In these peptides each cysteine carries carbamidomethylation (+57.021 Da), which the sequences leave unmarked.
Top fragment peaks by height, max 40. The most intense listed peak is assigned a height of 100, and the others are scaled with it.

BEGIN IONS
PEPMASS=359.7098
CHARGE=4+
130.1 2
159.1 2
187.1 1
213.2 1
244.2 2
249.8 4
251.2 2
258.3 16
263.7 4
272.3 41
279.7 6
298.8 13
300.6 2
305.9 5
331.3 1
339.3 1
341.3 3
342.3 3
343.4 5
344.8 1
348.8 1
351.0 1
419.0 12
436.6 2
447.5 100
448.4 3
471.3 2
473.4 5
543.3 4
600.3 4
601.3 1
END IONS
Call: KDLWGLIHAINR (confidence 0.99)
Formula: C66H106N20O16; Theoretical neutral mass: 1434.8096 Da; Precursor error: +0.4 ppm; Bonds covered: 4 of 11; Stretches of unproven order: K1-W4, A9-R12
Explained peaks: 159.1 = immonium W; 272.3 = b4++; 298.8 = y8+++; 305.9 = y5++; 419.0 = y7++; 447.5 = y8++; 473.4 = y4+; 543.3 = b4+; 600.3 = b5+; 601.3 = b5+ isotope

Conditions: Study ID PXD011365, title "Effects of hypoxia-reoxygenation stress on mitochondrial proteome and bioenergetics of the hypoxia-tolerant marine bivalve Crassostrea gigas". Source organism: Magallana gigas. Protease used: trypsin. The fragment scans are low resolution (about ±0.5 m/z).